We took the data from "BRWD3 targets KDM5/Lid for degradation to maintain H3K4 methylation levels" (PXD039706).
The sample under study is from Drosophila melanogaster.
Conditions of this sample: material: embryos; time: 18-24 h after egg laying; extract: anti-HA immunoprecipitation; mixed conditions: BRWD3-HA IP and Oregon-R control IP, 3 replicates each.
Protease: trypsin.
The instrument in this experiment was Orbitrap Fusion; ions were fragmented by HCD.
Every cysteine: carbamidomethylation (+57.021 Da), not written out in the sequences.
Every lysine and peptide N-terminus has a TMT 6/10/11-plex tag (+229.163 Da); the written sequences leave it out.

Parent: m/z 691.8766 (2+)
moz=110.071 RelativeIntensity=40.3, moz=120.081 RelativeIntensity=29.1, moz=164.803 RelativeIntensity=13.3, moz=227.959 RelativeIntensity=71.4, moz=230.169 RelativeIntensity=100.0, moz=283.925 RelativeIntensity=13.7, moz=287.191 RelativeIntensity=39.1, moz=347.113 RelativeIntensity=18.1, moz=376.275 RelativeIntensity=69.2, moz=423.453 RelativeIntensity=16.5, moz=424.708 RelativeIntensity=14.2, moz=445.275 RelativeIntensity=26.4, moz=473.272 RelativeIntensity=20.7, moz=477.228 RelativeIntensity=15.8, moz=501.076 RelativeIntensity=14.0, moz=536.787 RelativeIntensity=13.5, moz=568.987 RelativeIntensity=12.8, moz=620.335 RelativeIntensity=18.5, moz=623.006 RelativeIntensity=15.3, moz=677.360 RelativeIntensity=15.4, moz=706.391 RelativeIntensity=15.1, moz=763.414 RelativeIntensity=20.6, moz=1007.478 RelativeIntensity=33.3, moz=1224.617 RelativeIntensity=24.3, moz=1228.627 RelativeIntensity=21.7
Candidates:
* GWFGSGADK: near certain, 99%
Formula: C58[13C]8H97N13[15N]2O17
Monoisotopic mass: 1381.7396 Da
Mass error: -0.7 ppm
Matched intensity: 56%
Backbone bonds with an ion: 5 of 8
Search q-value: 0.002
Protein match: Hsc70Cb, isoform G (Hsp110, M9MSL3)
Protein positions: 558-566
Precursor neutral mass: 1381.739 Da
Assignments: 120.081 (Imm-F), 230.169 (whole tag), 287.191 (b1), 376.275 (y1), 445.275 (a2), 473.272 (b2), 620.335 (b3), 677.360 (b4), 706.391 (y5), 763.414 (y6), 1007.478 (b8)